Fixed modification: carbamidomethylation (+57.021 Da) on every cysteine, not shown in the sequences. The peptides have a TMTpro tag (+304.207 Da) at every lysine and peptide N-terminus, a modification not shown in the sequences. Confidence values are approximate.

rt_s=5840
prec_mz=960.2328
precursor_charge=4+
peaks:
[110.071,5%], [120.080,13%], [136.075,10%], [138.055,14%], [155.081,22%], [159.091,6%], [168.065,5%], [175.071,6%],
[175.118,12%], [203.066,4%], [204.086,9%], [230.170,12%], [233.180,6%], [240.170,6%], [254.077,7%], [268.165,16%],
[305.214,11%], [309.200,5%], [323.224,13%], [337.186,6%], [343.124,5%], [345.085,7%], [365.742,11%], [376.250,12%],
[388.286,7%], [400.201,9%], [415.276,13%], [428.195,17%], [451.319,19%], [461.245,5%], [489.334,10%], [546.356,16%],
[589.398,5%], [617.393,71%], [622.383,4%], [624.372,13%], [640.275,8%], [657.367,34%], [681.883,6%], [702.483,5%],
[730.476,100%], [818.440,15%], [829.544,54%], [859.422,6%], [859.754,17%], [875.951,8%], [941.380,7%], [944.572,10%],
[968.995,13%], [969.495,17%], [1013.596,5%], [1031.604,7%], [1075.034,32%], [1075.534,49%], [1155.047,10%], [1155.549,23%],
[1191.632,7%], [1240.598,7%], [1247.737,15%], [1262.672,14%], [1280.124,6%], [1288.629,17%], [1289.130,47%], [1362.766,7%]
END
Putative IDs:
1. ALGALVDSCAPGLCPDWDSWDASKPVTNAR - high
Modifications: only the fixed ones; Chemical formula: C155[13C]14H263N41[15N]4O52S2; Monoisotopic mass: 3836.9111 Da; Precursor mass error: -2.4 ppm; Species: Homo sapiens
Fragment annotation: 175.118 y1, 461.245 y4, 657.367 y6, 1247.737 y9, 624.372 y9 2+, 1362.766 y10, 681.883 y10 2+, 818.440 y12 2+, 875.951 y13 2+, 968.995 y14 2+, 1075.034 y16 2+, 1155.047 y17 2+, 1288.629 y20 2+, 859.422 y20 3+, 376.250 b1, 489.334 b2, 546.356 b3, 617.393 b4, 730.476 b5, 829.544 b6, 944.572 b7, 1031.604 b8, 1191.632 b9, 1262.672 b10, 1280.124 y20-NH3 2+, 1013.596 b8-H2O, 589.398 a4, 702.483 a5, 155.081 internal-PG, 175.071 internal-DS-CO, 203.066 internal-DS, 268.165 internal-PGL, 428.195 internal-PGLC, 640.275 internal-PGLCPD, 159.091 Imm-W, 305.214 whole tag, 969.495 y14 2+ iso1, 1075.534 y16 2+ iso1, 1155.549 y17 2+ iso1, 1289.130 y20 2+ iso1

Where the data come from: The biological source of the sample is Homo sapiens. Digestion of the proteins employed trypsin. The instrument was Orbitrap Exploris 480, and the fragmentation method was HCD.